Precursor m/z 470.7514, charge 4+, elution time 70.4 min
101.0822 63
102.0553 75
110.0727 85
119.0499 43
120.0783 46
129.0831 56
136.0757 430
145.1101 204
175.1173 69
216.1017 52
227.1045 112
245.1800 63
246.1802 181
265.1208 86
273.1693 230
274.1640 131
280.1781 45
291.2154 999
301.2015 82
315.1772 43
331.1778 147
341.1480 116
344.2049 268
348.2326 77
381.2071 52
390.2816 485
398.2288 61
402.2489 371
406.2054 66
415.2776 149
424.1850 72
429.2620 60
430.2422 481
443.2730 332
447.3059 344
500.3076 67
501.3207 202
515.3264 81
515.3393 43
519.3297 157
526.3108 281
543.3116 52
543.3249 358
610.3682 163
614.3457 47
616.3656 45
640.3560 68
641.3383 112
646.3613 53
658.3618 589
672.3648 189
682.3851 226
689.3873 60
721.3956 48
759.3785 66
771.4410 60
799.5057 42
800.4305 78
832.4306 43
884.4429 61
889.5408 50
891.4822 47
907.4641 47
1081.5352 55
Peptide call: [iTRAQ4plex]-QAVTNPENTVYEVK[iTRAQ4plex] (0.99)
Mods: an iTRAQ 4-plex tag on the N-terminus and an iTRAQ 4-plex tag on K14
Molecular formula: C77[13C]6H134N20[15N]2O27
Calculated mass: 1878.9931 Da
Backbone bonds with an ion: 9 of 13
Observed mass: 1878.976 Da
Stretches of unproven order: T4-N5, P6-E7, N8-V10
Ion assignments:
102.0553  imm. E
136.0757  imm. Y
145.1101  intact tag
227.1045  int PE
273.1693  b1
291.2154  y1
341.1480  int NPE
344.2049  b2
390.2816  y2
415.2776  a3
443.2730  b3
501.3207  y3-H2O
519.3297  y3
526.3108  b4-H2O
640.3560  b5-H2O
641.3383  b5-NH3
658.3618  b5
682.3851  y4
884.4429  b7
1081.5352  b9-H2O

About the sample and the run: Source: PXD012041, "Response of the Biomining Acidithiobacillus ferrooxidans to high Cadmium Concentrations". Origin (species): Acidithiobacillus ferrooxidans ATCC 53993. Conditions of this sample: strain: ATCC 53993; material: cells; itraq mix: control (114), adapted to 100 mM CdSO4 (115), 60 min shock in 75 mM CdSO4 (116). The digest was prepared with trypsin. Acquired on TripleTOF 5600.